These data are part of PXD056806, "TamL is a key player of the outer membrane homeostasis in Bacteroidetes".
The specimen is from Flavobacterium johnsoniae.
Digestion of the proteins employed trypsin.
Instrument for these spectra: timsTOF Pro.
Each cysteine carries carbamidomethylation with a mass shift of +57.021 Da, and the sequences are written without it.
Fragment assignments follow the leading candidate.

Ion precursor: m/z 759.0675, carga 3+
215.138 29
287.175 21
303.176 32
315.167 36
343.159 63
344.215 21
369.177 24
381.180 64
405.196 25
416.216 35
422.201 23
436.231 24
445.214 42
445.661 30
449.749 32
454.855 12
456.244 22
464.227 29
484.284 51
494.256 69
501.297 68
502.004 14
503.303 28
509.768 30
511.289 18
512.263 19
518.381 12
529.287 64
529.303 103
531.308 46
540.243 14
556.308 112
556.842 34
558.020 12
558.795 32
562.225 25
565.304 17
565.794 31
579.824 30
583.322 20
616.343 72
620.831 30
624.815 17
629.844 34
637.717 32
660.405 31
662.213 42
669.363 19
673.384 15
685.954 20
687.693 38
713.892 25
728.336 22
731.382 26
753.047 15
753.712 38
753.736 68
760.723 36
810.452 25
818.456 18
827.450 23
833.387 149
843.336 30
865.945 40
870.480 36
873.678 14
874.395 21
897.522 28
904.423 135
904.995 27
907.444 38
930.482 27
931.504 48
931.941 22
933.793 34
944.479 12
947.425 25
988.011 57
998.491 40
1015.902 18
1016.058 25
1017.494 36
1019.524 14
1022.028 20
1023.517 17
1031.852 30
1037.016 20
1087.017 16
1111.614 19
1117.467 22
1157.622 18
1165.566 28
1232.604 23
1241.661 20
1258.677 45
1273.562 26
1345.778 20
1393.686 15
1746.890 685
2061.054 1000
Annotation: 215.138 (b2) | 315.167 (int ISN) | 405.196 (y3) | 416.216 (b4) | 511.289 (b5-H2O) | 512.263 (b5-NH3) | 529.303 (b5) | 556.308 (b10^2) | 583.322 (int PTRVE) | 620.831 (b11-H2O^2) | 629.844 (b11^2) | 753.047 (precursor-H2O^3) | 833.387 (y7) | 904.423 (y8) | 930.482 (y16^2) | 1017.494 (y9) | 1022.028 (y18-H2O^2) | 1111.614 (b10) | 1241.661 (b11-NH3) | 1258.677 (b11) | 1746.890 (y15) | 2061.054 (y18)
Best match: TISNIPTRVEFIAGEELEEK 90%
Mods: none
Chemical formula: C100H163N25O35
Calculated mass: 2274.1743 Da
Matched intensity: 53%
Cleavages seen: 8 of 19
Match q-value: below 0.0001
Source protein: TonB-dependent receptor, plug (Fjoh_3092, A5FFB9)
Residues: 121-140